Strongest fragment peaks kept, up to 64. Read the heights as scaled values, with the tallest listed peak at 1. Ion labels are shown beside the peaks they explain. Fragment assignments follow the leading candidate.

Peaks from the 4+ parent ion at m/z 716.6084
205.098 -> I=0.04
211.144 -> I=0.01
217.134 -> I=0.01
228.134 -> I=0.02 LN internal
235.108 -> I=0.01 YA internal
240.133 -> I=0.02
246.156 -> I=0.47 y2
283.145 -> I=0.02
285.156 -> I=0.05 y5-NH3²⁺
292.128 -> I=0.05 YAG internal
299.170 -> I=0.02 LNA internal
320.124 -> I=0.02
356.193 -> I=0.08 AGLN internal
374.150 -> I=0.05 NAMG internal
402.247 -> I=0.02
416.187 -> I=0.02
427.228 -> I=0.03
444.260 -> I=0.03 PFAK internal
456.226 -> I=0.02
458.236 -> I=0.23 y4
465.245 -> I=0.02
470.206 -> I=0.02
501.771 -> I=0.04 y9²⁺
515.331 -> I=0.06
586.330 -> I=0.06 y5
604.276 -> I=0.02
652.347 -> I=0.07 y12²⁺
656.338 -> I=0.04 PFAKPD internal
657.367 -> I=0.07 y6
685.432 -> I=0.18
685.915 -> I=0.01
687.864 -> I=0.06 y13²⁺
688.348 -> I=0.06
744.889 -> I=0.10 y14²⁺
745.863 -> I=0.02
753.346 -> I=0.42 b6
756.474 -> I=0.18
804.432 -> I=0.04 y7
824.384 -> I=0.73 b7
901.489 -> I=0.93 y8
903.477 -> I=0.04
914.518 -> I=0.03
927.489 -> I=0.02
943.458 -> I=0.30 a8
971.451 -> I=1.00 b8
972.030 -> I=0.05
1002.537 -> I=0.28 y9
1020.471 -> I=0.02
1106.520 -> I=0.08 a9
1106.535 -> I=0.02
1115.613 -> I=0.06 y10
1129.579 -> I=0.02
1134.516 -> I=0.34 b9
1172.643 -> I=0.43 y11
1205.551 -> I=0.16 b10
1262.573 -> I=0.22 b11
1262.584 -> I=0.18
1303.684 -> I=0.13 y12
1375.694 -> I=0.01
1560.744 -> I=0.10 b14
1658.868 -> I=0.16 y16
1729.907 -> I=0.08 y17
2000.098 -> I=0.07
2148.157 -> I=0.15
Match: HRIC[Carbamidomethyl]ADAFYAGLNAMGLTPFAKPDAR 99%
Theoretical neutral mass: 2862.4058 Da
Precursor error: -0.4 ppm
Explained intensity: 83%
Backbone bonds with an ion: 18 of 25
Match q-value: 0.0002
Organism: Nitrososphaera viennensis
Neutral mass: 2862.404 Da
Order taken from the database: H1-D6, P23-D24, A25-R26

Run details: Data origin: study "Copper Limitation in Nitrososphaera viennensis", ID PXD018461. The sample comes from Nitrososphaera viennensis EN76. Sample details: strain: EN76; material: cells; treatment: copper limitation (TETA chelator); time: 13 days; extract: TRIzol protein extract. enzyme=trypsin. What were the spectra measured on? Q Exactive Plus. Charge deconvolution was applied to those fragments whose charge was readable.